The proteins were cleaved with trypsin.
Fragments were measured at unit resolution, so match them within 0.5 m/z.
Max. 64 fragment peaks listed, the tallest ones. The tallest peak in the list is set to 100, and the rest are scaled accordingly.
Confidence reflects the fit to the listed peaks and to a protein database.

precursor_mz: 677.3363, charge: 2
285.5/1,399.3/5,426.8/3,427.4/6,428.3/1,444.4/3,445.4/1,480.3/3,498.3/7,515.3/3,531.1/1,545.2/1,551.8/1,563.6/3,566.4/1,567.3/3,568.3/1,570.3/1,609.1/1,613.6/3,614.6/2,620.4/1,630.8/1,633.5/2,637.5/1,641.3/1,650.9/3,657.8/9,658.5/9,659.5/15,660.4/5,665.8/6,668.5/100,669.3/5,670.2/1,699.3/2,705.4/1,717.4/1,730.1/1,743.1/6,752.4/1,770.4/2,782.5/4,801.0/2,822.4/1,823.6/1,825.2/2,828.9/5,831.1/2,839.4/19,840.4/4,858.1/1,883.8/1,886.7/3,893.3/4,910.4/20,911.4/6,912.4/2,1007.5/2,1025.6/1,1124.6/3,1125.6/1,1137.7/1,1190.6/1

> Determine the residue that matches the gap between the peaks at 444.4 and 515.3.
Gap: 70.9 | Match: alanine (A) | Residue mass: 71.0

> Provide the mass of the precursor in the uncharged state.
Neutral mass = 2 × (m/z − 1.00728) = 1352.658 Da.

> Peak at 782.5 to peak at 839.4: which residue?
Gap: 56.9 | Match: glycine (G) | Residue mass: 57.0

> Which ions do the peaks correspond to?
480.3 y4
567.3 y5 +S
782.5 y7 +NT
839.4 y8 +G
910.4 y9 +A
1124.6 y11 +DV
613.6 y12++ +T
444.4 b4
515.3 b5 +A
893.3 y9-NH3
427.4 b4-NH3
498.3 b5-NH3
770.4 b8-NH3
658.5 a7
428.3 b4-NH3 13C
568.3 y5 13C
840.4 y8 13C
911.4 y9 13C
1125.6 y11 13C

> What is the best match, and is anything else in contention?
QTDVAGNTSSVFK
Confidence in the match: near certain
Also possible: nothing close

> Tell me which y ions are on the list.
y4, y5, y7, y8, y9, y11 and y12.

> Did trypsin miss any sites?
No site was missed.

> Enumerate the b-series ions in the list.
b4 and b5.

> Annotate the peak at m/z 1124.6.
The m/z 1124.6 peak is y11, meaning the last 11 residues (DVAGNTSSVFK), charge 1+.